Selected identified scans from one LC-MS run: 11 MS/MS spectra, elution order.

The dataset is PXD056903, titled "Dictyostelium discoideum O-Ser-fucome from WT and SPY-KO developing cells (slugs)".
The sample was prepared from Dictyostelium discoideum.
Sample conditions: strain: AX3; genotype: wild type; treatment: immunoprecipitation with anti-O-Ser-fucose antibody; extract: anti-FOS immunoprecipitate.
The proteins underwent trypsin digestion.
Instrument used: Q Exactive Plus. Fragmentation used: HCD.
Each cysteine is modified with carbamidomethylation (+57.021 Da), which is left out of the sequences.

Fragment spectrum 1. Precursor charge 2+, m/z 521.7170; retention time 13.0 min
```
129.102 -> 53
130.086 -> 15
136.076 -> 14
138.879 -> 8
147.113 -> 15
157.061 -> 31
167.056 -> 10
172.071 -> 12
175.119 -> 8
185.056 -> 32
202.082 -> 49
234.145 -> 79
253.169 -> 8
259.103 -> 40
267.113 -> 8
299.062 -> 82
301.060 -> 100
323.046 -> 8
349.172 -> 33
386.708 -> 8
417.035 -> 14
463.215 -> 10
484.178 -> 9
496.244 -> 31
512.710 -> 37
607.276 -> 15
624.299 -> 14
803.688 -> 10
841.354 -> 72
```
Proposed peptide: SNGCQFDSK [99%]
Calculated monoisotopic mass: 1041.4186 Da
Assignments:
```
129.102 -> 53 y1-H2O
130.086 -> 15 y1-NH3
136.076 -> 14 ?
138.879 -> 8 ?
147.113 -> 15 y1
157.061 -> 31 ?
167.056 -> 10 ?
172.071 -> 12 internal NG
175.119 -> 8 ?
185.056 -> 32 b2-NH3
202.082 -> 49 b2
234.145 -> 79 y2
253.169 -> 8 ?
259.103 -> 40 b3
267.113 -> 8 ?
299.062 -> 82 ?
301.060 -> 100 ?
323.046 -> 8 ?
349.172 -> 33 y3
386.708 -> 8 ?
417.035 -> 14 ?
463.215 -> 10 ?
484.178 -> 9 ?
496.244 -> 31 y4
512.710 -> 37 parent-H2O^2
607.276 -> 15 y5-NH3
624.299 -> 14 y5
803.688 -> 10 ?
841.354 -> 72 y7
```

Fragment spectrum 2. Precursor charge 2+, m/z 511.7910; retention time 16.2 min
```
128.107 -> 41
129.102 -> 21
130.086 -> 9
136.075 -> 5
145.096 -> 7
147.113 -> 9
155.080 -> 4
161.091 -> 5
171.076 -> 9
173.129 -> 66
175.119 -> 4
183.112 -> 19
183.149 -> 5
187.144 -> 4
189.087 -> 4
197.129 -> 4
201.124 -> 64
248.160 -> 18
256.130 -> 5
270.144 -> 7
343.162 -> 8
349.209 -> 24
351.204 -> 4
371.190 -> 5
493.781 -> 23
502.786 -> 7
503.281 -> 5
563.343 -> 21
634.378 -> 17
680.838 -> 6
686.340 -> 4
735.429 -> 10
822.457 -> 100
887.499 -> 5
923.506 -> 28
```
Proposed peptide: VTSTATITTK [99%]
Calculated monoisotopic mass: 1021.5655 Da
Assignments:
```
128.107 -> 41 ?
129.102 -> 21 y1-H2O
130.086 -> 9 y1-NH3
136.075 -> 5 ?
145.096 -> 7 ?
147.113 -> 9 y1
155.080 -> 4 ?
161.091 -> 5 internal TS-CO
171.076 -> 9 internal TS-H2O
173.129 -> 66 a2
175.119 -> 4 ?
183.112 -> 19 b2-H2O
183.149 -> 5 ?
187.144 -> 4 ?
189.087 -> 4 internal TS
197.129 -> 4 ?
201.124 -> 64 b2
248.160 -> 18 y2
256.130 -> 5 ?
270.144 -> 7 b3-H2O
343.162 -> 8 ?
349.209 -> 24 y3
351.204 -> 4 ?
371.190 -> 5 b4-H2O
493.781 -> 23 ?
502.786 -> 7 parent-H2O^2
503.281 -> 5 parent-NH3^2
563.343 -> 21 y5
634.378 -> 17 y6
680.838 -> 6 ?
686.340 -> 4 ?
735.429 -> 10 y7
822.457 -> 100 y8
887.499 -> 5 ?
923.506 -> 28 y9
```

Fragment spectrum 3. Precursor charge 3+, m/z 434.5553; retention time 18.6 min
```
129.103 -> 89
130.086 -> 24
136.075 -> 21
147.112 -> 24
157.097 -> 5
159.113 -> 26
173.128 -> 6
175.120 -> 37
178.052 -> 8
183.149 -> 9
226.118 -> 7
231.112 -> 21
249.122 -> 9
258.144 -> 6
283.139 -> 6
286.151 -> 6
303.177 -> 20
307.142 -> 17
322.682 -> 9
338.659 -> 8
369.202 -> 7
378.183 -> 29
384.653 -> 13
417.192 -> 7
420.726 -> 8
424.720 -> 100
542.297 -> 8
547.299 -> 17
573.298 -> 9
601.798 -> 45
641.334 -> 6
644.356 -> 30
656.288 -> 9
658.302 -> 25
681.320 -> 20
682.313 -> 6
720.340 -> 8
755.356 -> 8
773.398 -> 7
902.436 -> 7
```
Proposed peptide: VGDKEEPIMQR [99%]
Calculated monoisotopic mass: 1300.6445 Da
Assignments:
```
129.103 -> 89 a2
130.086 -> 24 ?
136.075 -> 21 ?
147.112 -> 24 ?
157.097 -> 5 b2
159.113 -> 26 ?
173.128 -> 6 ?
175.120 -> 37 y1
178.052 -> 8 ?
183.149 -> 9 ?
226.118 -> 7 ?
231.112 -> 21 ?
249.122 -> 9 ?
258.144 -> 6 internal KE
283.139 -> 6 ?
286.151 -> 6 y2-NH3
303.177 -> 20 y2
307.142 -> 17 ?
322.682 -> 9 y5^2
338.659 -> 8 ?
369.202 -> 7 ?
378.183 -> 29 b7^2
384.653 -> 13 ?
417.192 -> 7 y3-NH3
420.726 -> 8 ?
424.720 -> 100 ?
542.297 -> 8 ?
547.299 -> 17 y4
573.298 -> 9 ?
601.798 -> 45 y10^2
641.334 -> 6 ?
644.356 -> 30 y5
656.288 -> 9 ?
658.302 -> 25 b6
681.320 -> 20 ?
682.313 -> 6 ?
720.340 -> 8 ?
755.356 -> 8 b7
773.398 -> 7 y6
902.436 -> 7 y7
```

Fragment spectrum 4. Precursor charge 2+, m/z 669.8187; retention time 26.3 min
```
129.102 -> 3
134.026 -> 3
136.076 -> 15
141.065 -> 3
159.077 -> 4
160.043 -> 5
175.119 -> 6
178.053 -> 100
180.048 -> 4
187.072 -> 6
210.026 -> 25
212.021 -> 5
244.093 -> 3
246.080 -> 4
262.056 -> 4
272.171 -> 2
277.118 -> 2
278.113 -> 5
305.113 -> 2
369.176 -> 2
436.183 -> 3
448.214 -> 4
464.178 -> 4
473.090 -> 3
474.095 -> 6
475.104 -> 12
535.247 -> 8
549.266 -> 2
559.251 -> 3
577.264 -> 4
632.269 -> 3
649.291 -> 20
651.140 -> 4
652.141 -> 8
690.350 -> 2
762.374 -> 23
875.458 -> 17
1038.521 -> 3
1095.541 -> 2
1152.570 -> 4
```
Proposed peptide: GEGGYLLNSSGER [99%]
Calculated monoisotopic mass: 1337.6212 Da
Assignments:
```
129.102 -> 3 ?
134.026 -> 3 ?
136.076 -> 15 imm(Y)
141.065 -> 3 ?
159.077 -> 4 a2
160.043 -> 5 ?
175.119 -> 6 y1
178.053 -> 100 ?
180.048 -> 4 ?
187.072 -> 6 b2
210.026 -> 25 ?
212.021 -> 5 ?
244.093 -> 3 b3
246.080 -> 4 ?
262.056 -> 4 ?
272.171 -> 2 ?
277.118 -> 2 ?
278.113 -> 5 internal GGY
305.113 -> 2 ?
369.176 -> 2 ?
436.183 -> 3 a5
448.214 -> 4 y4
464.178 -> 4 b5
473.090 -> 3 ?
474.095 -> 6 ?
475.104 -> 12 ?
535.247 -> 8 y5
549.266 -> 2 a6
559.251 -> 3 b6-H2O
577.264 -> 4 b6
632.269 -> 3 y6-NH3
649.291 -> 20 y6
651.140 -> 4 ?
652.141 -> 8 ?
690.350 -> 2 b7
762.374 -> 23 y7
875.458 -> 17 y8
1038.521 -> 3 y9
1095.541 -> 2 y10
1152.570 -> 4 y11
```

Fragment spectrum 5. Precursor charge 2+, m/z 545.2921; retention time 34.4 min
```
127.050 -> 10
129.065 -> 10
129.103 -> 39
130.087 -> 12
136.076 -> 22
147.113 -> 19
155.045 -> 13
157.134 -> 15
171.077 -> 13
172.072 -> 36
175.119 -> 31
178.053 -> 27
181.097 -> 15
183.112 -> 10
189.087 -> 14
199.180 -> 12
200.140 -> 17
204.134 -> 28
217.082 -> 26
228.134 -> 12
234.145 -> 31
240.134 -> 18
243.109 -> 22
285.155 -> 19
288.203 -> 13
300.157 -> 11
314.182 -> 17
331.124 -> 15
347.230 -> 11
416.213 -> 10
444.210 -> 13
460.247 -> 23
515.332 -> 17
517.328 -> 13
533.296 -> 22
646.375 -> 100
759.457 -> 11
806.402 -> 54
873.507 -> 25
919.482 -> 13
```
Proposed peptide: TDNIIDAISK [99%]
Calculated monoisotopic mass: 1088.5714 Da
Assignments:
```
127.050 -> 10 ?
129.065 -> 10 ?
129.103 -> 39 y1-H2O
130.087 -> 12 y1-NH3
136.076 -> 22 ?
147.113 -> 19 y1
155.045 -> 13 ?
157.134 -> 15 ?
171.077 -> 13 ?
172.072 -> 36 ?
175.119 -> 31 ?
178.053 -> 27 ?
181.097 -> 15 ?
183.112 -> 10 ?
189.087 -> 14 a2
199.180 -> 12 ?
200.140 -> 17 ?
204.134 -> 28 ?
217.082 -> 26 b2
228.134 -> 12 ?
234.145 -> 31 y2
240.134 -> 18 ?
243.109 -> 22 ?
285.155 -> 19 ?
288.203 -> 13 ?
300.157 -> 11 internal IDA
314.182 -> 17 ?
331.124 -> 15 b3
347.230 -> 11 y3
416.213 -> 10 a4
444.210 -> 13 b4
460.247 -> 23 ?
515.332 -> 17 ?
517.328 -> 13 ?
533.296 -> 22 y5
646.375 -> 100 y6
759.457 -> 11 y7
806.402 -> 54 ?
873.507 -> 25 y8
919.482 -> 13 ?
```

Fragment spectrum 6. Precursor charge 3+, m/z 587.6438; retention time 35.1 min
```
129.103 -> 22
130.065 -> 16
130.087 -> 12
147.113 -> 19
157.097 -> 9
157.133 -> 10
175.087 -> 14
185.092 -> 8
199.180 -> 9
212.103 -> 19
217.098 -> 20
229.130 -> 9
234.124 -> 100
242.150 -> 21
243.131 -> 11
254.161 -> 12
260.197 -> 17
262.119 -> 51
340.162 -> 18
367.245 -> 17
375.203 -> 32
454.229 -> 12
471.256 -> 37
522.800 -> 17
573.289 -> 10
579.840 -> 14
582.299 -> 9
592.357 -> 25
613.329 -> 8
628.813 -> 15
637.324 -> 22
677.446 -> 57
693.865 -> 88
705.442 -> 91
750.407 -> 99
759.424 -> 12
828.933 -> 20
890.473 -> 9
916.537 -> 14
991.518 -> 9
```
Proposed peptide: NFILQEAQDKANEIK [90%]
Calculated monoisotopic mass: 1759.9105 Da
Assignments:
```
129.103 -> 22 y1-H2O
130.065 -> 16 ?
130.087 -> 12 y1-NH3
147.113 -> 19 y1
157.097 -> 9 ?
157.133 -> 10 ?
175.087 -> 14 ?
185.092 -> 8 ?
199.180 -> 9 ?
212.103 -> 19 ?
217.098 -> 20 ?
229.130 -> 9 ?
234.124 -> 100 a2
242.150 -> 21 internal LQ
243.131 -> 11 ?
254.161 -> 12 ?
260.197 -> 17 y2
262.119 -> 51 b2
340.162 -> 18 ?
367.245 -> 17 ?
375.203 -> 32 b3
454.229 -> 12 ?
471.256 -> 37 b4-NH3
522.800 -> 17 ?
573.289 -> 10 y10^2
579.840 -> 14 ?
582.299 -> 9 ?
592.357 -> 25 ?
613.329 -> 8 ?
628.813 -> 15 y11-NH3^2
637.324 -> 22 y11^2
677.446 -> 57 ?
693.865 -> 88 y12^2
705.442 -> 91 ?
750.407 -> 99 y13^2
759.424 -> 12 ?
828.933 -> 20 ?
890.473 -> 9 ?
916.537 -> 14 ?
991.518 -> 9 ?
```
Further peaks fit a co-eluting peptide: RPLPQIPNQL/2 at m/z 588.35, with 254.161 -> b2, 367.245 -> b3, 592.357 -> b5, 705.442 -> b6, 916.537 -> b8

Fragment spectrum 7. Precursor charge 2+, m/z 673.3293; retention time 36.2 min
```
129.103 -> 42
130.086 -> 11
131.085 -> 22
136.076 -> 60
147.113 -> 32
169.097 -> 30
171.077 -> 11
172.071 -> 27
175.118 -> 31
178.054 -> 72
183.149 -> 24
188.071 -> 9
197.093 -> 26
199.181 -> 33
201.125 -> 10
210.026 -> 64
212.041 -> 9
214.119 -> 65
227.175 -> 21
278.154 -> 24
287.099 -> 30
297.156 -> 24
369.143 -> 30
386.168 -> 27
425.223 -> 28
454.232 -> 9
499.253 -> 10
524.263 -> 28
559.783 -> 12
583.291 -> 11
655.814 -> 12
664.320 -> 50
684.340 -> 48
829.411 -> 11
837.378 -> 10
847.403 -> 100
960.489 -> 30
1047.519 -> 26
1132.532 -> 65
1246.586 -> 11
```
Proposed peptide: VNGDIYTSAFMK [99%]
Calculated monoisotopic mass: 1344.6384 Da
Assignments:
```
129.103 -> 42 y1-H2O
130.086 -> 11 y1-NH3
131.085 -> 22 ?
136.076 -> 60 imm(Y)
147.113 -> 32 y1
169.097 -> 30 ?
171.077 -> 11 ?
172.071 -> 27 internal NG
175.118 -> 31 ?
178.054 -> 72 ?
183.149 -> 24 ?
188.071 -> 9 ?
197.093 -> 26 b2-NH3
199.181 -> 33 ?
201.125 -> 10 ?
210.026 -> 64 ?
212.041 -> 9 ?
214.119 -> 65 b2
227.175 -> 21 ?
278.154 -> 24 y2
287.099 -> 30 internal NGD
297.156 -> 24 ?
369.143 -> 30 b4-NH3
386.168 -> 27 b4
425.223 -> 28 y3
454.232 -> 9 ?
499.253 -> 10 b5
524.263 -> 28 ?
559.783 -> 12 ?
583.291 -> 11 y5
655.814 -> 12 ?
664.320 -> 50 parent-H2O^2
684.340 -> 48 y6
829.411 -> 11 ?
837.378 -> 10 ?
847.403 -> 100 y7
960.489 -> 30 y8
1047.519 -> 26 ?
1132.532 -> 65 y10
1246.586 -> 11 y11
```

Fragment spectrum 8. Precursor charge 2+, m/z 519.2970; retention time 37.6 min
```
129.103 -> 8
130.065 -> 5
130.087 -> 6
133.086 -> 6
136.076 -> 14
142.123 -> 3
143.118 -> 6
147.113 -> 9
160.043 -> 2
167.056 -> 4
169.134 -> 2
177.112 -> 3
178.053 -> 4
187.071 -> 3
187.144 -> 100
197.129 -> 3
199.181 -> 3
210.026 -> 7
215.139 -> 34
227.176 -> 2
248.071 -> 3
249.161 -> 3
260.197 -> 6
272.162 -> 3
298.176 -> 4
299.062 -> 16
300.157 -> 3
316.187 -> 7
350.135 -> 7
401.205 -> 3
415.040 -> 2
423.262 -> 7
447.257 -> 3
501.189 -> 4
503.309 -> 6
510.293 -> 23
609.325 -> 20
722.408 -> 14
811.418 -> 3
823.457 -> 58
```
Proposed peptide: TLTLGEYLK [99%]
Calculated monoisotopic mass: 1036.5805 Da
Assignments:
```
129.103 -> 8 y1-H2O
130.065 -> 5 ?
130.087 -> 6 y1-NH3
133.086 -> 6 ?
136.076 -> 14 imm(Y)
142.123 -> 3 ?
143.118 -> 6 ?
147.113 -> 9 y1
160.043 -> 2 ?
167.056 -> 4 ?
169.134 -> 2 ?
177.112 -> 3 ?
178.053 -> 4 ?
187.071 -> 3 internal GE
187.144 -> 100 a2
197.129 -> 3 b2-H2O
199.181 -> 3 ?
210.026 -> 7 ?
215.139 -> 34 b2
227.176 -> 2 ?
248.071 -> 3 ?
249.161 -> 3 ?
260.197 -> 6 y2
272.162 -> 3 internal TLG
298.176 -> 4 b3-H2O
299.062 -> 16 ?
300.157 -> 3 internal LGE
316.187 -> 7 b3
350.135 -> 7 internal GEY
401.205 -> 3 internal TLGE
415.040 -> 2 ?
423.262 -> 7 y3
447.257 -> 3 ?
501.189 -> 4 ?
503.309 -> 6 ?
510.293 -> 23 parent-H2O^2
609.325 -> 20 y5
722.408 -> 14 y6
811.418 -> 3 ?
823.457 -> 58 y7
```

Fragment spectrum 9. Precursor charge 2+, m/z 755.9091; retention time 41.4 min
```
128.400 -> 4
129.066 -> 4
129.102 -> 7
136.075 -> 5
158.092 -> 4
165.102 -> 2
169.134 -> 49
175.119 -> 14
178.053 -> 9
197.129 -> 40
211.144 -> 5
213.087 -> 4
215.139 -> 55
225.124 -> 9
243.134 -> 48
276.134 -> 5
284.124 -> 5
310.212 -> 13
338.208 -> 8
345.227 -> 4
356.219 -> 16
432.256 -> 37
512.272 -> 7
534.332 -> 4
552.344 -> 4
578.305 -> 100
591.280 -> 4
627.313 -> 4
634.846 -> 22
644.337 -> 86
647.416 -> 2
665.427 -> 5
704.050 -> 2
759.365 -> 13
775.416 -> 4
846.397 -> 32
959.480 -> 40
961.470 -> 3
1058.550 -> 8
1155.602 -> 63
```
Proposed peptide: EILPVLSDPDASVR [99%]
Calculated monoisotopic mass: 1509.8039 Da
Assignments:
```
128.400 -> 4 ?
129.066 -> 4 ?
129.102 -> 7 ?
136.075 -> 5 ?
158.092 -> 4 y1-NH3
165.102 -> 2 ?
169.134 -> 49 internal PV-CO
175.119 -> 14 y1
178.053 -> 9 ?
197.129 -> 40 internal PV
211.144 -> 5 internal LP
213.087 -> 4 internal DP
215.139 -> 55 a2
225.124 -> 9 b2-H2O
243.134 -> 48 b2
276.134 -> 5 ?
284.124 -> 5 internal PDA
310.212 -> 13 internal LPV
338.208 -> 8 b3-H2O
345.227 -> 4 ?
356.219 -> 16 b3
432.256 -> 37 y4
512.272 -> 7 internal PVLSD
534.332 -> 4 b5-H2O
552.344 -> 4 b5
578.305 -> 100 y11^2
591.280 -> 4 ?
627.313 -> 4 y6-NH3
634.846 -> 22 y12^2
644.337 -> 86 y6
647.416 -> 2 b6-H2O
665.427 -> 5 b6
704.050 -> 2 ?
759.365 -> 13 y7
775.416 -> 4 ?
846.397 -> 32 y8
959.480 -> 40 y9
961.470 -> 3 ?
1058.550 -> 8 y10
1155.602 -> 63 y11
```

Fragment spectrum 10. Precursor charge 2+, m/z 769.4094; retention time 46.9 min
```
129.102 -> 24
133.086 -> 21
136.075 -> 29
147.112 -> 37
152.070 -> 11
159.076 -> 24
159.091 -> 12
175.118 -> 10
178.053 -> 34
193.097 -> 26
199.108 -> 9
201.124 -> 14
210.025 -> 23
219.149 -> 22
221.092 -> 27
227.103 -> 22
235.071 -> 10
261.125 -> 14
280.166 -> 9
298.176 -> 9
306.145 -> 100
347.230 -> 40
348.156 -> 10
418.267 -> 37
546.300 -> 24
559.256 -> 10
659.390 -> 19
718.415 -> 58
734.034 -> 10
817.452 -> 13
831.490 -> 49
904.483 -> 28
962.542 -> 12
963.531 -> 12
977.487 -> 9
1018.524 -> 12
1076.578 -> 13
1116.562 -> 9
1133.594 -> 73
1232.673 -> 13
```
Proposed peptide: TGFVGNMLSNVASLK [99%]
Calculated monoisotopic mass: 1536.7970 Da
Assignments:
```
129.102 -> 24 y1-H2O
133.086 -> 21 ?
136.075 -> 29 ?
147.112 -> 37 y1
152.070 -> 11 ?
159.076 -> 24 b2
159.091 -> 12 ?
175.118 -> 10 ?
178.053 -> 34 ?
193.097 -> 26 ?
199.108 -> 9 ?
201.124 -> 14 internal LS
210.025 -> 23 ?
219.149 -> 22 ?
221.092 -> 27 ?
227.103 -> 22 ?
235.071 -> 10 ?
261.125 -> 14 ?
280.166 -> 9 ?
298.176 -> 9 ?
306.145 -> 100 b3
347.230 -> 40 y3
348.156 -> 10 ?
418.267 -> 37 y4
546.300 -> 24 ?
559.256 -> 10 b6-NH3
659.390 -> 19 ?
718.415 -> 58 y7
734.034 -> 10 ?
817.452 -> 13 ?
831.490 -> 49 y8
904.483 -> 28 ?
962.542 -> 12 y9
963.531 -> 12 ?
977.487 -> 9 ?
1018.524 -> 12 ?
1076.578 -> 13 y10
1116.562 -> 9 y11-NH3
1133.594 -> 73 y11
1232.673 -> 13 y12
```

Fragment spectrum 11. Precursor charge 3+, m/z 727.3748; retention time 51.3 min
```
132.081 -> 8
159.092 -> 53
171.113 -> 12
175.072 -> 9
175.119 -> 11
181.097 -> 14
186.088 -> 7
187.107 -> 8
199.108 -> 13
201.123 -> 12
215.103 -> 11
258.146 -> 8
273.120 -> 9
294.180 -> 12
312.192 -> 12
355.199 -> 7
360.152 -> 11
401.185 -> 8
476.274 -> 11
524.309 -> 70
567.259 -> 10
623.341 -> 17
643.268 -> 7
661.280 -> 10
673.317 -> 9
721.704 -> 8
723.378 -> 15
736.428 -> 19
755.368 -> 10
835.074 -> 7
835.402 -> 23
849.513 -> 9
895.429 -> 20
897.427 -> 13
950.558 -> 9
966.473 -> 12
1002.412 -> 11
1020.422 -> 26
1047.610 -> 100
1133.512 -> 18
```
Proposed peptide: SDNGTSVSSGQIPTILFSLEK [90%]
Calculated monoisotopic mass: 2179.1008 Da
Assignments:
```
132.081 -> 8 ?
159.092 -> 53 ?
171.113 -> 12 internal PT-CO
175.072 -> 9 a2
175.119 -> 11 ?
181.097 -> 14 internal PT-H2O
186.088 -> 7 internal GQ
187.107 -> 8 internal SV
199.108 -> 13 internal PT
201.123 -> 12 internal SL
215.103 -> 11 ?
258.146 -> 8 y2-H2O
273.120 -> 9 internal NGT
294.180 -> 12 internal IPT-H2O
312.192 -> 12 internal IPT
355.199 -> 7 ?
360.152 -> 11 internal NGTS
401.185 -> 8 ?
476.274 -> 11 y4
524.309 -> 70 y9^2
567.259 -> 10 ?
623.341 -> 17 y5
643.268 -> 7 b7-H2O
661.280 -> 10 b7
673.317 -> 9 ?
721.704 -> 8 parent-NH3^3
723.378 -> 15 ?
736.428 -> 19 y6
755.368 -> 10 ?
835.074 -> 7 ?
835.402 -> 23 ?
849.513 -> 9 y7
895.429 -> 20 ?
897.427 -> 13 ?
950.558 -> 9 y8
966.473 -> 12 ?
1002.412 -> 11 b11-H2O
1020.422 -> 26 b11
1047.610 -> 100 y9
1133.512 -> 18 b12
```